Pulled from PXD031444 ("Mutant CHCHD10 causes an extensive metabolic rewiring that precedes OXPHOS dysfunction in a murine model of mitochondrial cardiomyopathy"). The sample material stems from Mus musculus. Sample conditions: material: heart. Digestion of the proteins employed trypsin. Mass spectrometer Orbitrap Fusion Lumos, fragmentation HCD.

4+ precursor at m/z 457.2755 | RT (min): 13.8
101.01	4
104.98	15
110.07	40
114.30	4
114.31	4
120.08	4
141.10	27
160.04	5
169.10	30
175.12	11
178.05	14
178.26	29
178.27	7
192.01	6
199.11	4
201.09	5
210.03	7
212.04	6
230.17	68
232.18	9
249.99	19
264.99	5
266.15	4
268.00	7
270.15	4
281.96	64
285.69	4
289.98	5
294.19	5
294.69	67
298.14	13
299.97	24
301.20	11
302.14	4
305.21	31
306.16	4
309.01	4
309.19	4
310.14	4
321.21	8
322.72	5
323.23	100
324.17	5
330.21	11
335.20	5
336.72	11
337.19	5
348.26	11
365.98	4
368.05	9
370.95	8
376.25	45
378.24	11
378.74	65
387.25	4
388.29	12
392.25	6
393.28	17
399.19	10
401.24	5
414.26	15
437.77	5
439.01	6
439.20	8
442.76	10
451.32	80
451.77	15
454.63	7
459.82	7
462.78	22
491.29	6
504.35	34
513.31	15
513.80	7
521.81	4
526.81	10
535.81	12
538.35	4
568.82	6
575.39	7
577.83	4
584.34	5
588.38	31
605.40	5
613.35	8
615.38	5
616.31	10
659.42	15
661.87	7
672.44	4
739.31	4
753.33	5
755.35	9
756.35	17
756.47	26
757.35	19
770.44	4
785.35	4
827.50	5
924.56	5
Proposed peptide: AK(tmtpro)PAETPAPAHK(tmtpro)
Chance of being right: 99%
Mods: a TMTpro tag on K2 and a TMTpro tag on K12 | Elemental formula: C70[13C]14H138N18[15N]4O22 | Calculated monoisotopic mass: 1825.0707 Da | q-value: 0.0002 | Protein: Dihydrolipoyllysine-residue succinyltransferase component of 2-oxoglutarate dehydrogenase complex, mitochondrial (Dlst, Q9D2G2) | Residues: 154-165 | Taxon: Mus musculus
Marked peaks:
110.07,immonium H
266.15,int(PAP)
270.15,int(TPA)
294.69,y2++
298.14,int(PAE)
301.20,b3++
302.14,int(AET)
305.21,whole tag
306.16,int(PAH)
330.21,y3++
336.72,b4++
337.19,int(PAPA)
378.74,y4++
399.19,int(PAET)
401.24,b5++
414.26,y5++
442.76,b6-H2O++
451.32,y1
451.77,b6++
462.78,y6++
491.29,b7-H2O++
504.35,b2
513.31,y7++
526.81,b8-H2O++
535.81,b8++
568.82,y8-H2O++
577.83,y8++
584.34,b9++
588.38,y2
613.35,y9++
659.42,y3
661.87,y10++
672.44,b4
756.47,y4
827.50,y5
924.56,y6